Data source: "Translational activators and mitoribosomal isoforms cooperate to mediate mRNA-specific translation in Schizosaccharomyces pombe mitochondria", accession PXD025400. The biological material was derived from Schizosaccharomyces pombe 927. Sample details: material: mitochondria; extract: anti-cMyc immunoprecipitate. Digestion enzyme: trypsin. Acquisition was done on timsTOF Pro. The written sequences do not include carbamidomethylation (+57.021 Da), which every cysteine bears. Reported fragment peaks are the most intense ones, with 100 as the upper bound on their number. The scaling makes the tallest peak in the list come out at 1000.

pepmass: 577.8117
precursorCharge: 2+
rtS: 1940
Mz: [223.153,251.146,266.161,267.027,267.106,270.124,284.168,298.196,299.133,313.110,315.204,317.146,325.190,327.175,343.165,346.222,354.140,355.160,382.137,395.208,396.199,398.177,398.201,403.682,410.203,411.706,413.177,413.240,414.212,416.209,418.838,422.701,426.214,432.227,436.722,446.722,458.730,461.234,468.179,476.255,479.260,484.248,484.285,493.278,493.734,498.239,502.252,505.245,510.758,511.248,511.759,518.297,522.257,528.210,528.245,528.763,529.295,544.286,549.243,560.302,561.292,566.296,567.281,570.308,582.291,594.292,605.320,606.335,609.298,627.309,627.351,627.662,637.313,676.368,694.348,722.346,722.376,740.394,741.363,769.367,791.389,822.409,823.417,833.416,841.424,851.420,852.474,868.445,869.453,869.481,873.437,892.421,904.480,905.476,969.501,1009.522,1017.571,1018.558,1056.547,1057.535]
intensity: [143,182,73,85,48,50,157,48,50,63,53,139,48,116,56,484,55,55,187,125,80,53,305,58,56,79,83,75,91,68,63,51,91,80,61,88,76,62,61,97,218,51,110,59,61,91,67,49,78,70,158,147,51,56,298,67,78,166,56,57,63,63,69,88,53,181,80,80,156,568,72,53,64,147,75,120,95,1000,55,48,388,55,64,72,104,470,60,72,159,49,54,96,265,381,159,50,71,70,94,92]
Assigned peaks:
m/z 346.222: b3-18
m/z 791.389: y8
m/z 904.480: y9
m/z 479.260: b4
m/z 251.146: b2
m/z 518.297: y5
m/z 676.368: y7
m/z 223.153: a2
m/z 892.421: b9-17
m/z 396.199: y8(2+)
m/z 605.320: y6
m/z 411.706: b8(2+)
m/z 694.348: b7
m/z 413.240: int(IIDA)
m/z 1017.571: y10
m/z 822.409: b8
m/z 315.204: y3-18
Plausible peptides: {"HIIDASGQSVK": "99%"}
Modifications: none; Chemical formula: C49H83N15O17; Precursor error: -0.3 ppm; Matched intensity: 22%; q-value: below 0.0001; Source protein: Protein psi1 (psi1, Q09912); Species: Schizosaccharomyces pombe
Likely also present: VSTQIVDEHK (2+), giving b5 529.295, y5 627.309, y6 740.394, y8 969.501